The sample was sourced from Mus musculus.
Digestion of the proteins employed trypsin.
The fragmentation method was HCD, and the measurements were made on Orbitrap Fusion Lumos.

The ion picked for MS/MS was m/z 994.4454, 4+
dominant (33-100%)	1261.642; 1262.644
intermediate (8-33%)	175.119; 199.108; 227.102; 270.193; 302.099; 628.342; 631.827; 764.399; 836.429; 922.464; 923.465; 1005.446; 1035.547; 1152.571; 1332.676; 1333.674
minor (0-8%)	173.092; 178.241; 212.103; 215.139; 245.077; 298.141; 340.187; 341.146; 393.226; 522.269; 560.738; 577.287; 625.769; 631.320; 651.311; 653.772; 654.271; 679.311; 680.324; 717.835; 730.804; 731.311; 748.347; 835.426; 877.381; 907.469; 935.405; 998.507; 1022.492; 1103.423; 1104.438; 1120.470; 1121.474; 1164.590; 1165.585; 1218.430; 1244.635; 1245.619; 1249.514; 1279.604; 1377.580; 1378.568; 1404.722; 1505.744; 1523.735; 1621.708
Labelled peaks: no assignments
Putative peptide: unidentified